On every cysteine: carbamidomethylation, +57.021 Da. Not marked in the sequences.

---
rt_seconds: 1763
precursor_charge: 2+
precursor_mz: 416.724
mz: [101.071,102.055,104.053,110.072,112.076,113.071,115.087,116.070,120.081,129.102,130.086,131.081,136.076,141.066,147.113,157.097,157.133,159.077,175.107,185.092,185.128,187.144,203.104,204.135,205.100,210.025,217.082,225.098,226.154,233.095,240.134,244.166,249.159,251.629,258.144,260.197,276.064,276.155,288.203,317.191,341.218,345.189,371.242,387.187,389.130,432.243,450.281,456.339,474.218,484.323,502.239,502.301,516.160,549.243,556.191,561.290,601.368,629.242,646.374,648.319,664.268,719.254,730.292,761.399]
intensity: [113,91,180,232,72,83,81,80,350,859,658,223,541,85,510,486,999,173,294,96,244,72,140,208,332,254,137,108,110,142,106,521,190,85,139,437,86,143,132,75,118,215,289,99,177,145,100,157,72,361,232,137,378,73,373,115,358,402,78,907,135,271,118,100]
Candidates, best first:
1) ALSEGDLK [leaning, 75%]
2) ALKDEEK [doubtful, 25%]
More than one peptide fits the precursor and some of the fragments.
Peak annotations under the best match: 147.113 [y1]; 260.197 [y2]; 432.243 [y4]; 561.290 [y5]; 648.319 [y6]; 761.399 [y7]; 185.128 [b2]; 129.102 [y1-H2O]; 130.086 [y1-NH3]; 157.133 [a2]; 244.166 [a3]; 387.187 [int LSEG]; 389.130 [int SEGD]; 102.055 [E immonium]

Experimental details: The sample under study is from Homo sapiens. Sample details: material: brain; extract: sarkosyl-insoluble fraction; clinical group: Parkinson's disease; method: label-free LC-MS/MS, Q Exactive Plus. Protease for the digest: trypsin. Fragmentation was carried out by HCD.